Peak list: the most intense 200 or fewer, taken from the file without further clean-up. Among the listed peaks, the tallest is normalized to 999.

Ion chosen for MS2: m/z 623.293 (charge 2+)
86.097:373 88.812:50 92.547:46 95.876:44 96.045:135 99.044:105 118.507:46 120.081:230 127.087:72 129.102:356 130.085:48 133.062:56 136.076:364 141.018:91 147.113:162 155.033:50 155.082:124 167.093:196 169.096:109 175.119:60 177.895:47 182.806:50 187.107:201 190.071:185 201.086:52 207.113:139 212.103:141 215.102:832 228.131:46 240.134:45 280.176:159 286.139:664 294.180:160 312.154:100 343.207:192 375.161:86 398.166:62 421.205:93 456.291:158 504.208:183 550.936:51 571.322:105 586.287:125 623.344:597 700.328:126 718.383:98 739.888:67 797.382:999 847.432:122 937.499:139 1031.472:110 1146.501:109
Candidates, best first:
- VDAYPNYEFK	99%
Formula: C59H80N12O18; Theoretical neutral mass: 1244.5714 Da; Matched intensity: 54%
Identified fragments: immonium F (120.081), y1-H2O (129.102), y1-NH3 (130.085), immonium Y (136.076), y1 (147.113), a2 (187.107), internal PN (212.103), b2 (215.102), b3 (286.139), y2 (294.180), internal PNYE (504.208), y4 (586.287), y5 (700.328), y6 (797.382), y8 (1031.472), y9 (1146.501)

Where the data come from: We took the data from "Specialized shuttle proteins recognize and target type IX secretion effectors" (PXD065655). The analysed material came from Flavobacterium johnsoniae. Sample conditions: strain: CJ1827 (streptomycin-resistant derivative of ATCC 17061); material: cell lysate; medium: Casitone Yeast Extract (CYE); extract: anti-GFP co-immunoprecipitation after DSSO cross-linking. Digestion of the proteins employed trypsin. Instrument | Q Exactive Plus. Note that fragments of known charge are reported as if singly charged.